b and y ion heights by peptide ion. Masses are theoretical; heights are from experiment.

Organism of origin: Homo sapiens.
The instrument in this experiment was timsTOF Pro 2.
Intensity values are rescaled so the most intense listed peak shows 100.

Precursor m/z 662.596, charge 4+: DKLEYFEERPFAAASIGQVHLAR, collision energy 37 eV
244.129	55	b2
246.156	33	y2
298.187	45	y5^2
357.213	42	b3
359.240	51	y3
390.727	67	y7^2
486.256	58	b4
496.299	94	y4
595.367	77	y5
605.791	82	b9^2
649.319	32	b5
723.426	29	y6
727.851	39	b11^2
780.448	51	y7
798.888	25	b13^2
834.407	61	b14^2
861.974	100	y16^2
877.923	52	b15^2
893.532	53	y8
925.430	45	b7
980.564	35	y9
1000.029	66	y18^2
1027.005	46	b18^2
1051.601	8	y10
1054.473	49	b8
1081.561	47	y19^2
1122.638	79	y11
1146.082	22	y20^2
1437.796	48	y14

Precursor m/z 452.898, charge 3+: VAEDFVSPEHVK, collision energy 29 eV
383.240	20	y3
415.182	80	b4
512.283	69	y4
562.251	46	b5
609.336	80	y5
661.319	100	b6
696.367	54	y6
795.436	96	y7
942.504	18	y8

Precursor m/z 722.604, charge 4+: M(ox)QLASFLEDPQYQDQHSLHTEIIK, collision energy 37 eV
603.371	52	y5
660.849	23	y11^2
694.323	47	b6
740.430	45	y6
806.410	80	y13^2
807.407	48	b7
853.514	35	y7
918.966	41	y15^2
936.450	45	b8
940.546	100	y8
976.479	37	y16^2
1041.000	67	y17^2
1051.476	34	b9
1320.691	41	y11

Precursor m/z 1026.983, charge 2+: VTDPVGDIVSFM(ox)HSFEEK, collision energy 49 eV
569.293	60	b6
896.472	100	b9
923.393	26	y7
1157.493	63	y9
1256.562	36	y10
1369.646	44	y11

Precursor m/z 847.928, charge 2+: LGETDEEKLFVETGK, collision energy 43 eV
434.225	33	y4
533.293	69	y5
793.445	65	y7
921.540	95	y8
1050.583	62	y9
1162.563	100	b10
1491.721	54	b13